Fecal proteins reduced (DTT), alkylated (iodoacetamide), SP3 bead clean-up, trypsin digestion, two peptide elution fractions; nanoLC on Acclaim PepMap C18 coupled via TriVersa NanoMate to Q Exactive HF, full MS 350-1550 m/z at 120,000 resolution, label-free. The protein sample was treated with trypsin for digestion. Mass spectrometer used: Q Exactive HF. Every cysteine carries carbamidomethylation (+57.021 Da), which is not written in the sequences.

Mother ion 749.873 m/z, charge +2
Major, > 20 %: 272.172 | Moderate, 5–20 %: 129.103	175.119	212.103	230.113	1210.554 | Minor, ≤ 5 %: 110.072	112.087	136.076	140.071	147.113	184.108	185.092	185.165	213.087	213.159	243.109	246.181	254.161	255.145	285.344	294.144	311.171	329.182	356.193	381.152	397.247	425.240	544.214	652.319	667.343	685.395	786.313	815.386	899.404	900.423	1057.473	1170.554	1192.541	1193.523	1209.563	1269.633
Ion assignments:
ion	m/z
y1	175.12
y2	272.17
y5	652.32
y6	815.39
y8	1057.47
y10	1269.63
b2	230.11
b3	329.18
y2-H2O	254.16
y2-NH3	255.15
b2-H2O	212.10
b2-NH3	213.09
b3-H2O	311.17
b4-NH3	425.24
b6-NH3	667.34
b10-H2O	1209.56
b10-NH3	1210.55
int. VI-CO	185.17
int. VI	213.16
int. NQ	243.11
int. INQ	356.19
int. HQD	381.15
int. YHQD	544.21
imm(H)	110.07
imm(R-NH3)	112.09
imm(Y)	136.08
First choice: QTVINQYHQDPR, high, 99%
Elemental formula: C64H99N21O21; Calculated monoisotopic mass: 1497.7324 Da; Explained intensity: 85%; Neutral mass: 1497.731 Da; Order taken from the database: Q1-T2, N5-Q6, H8-D10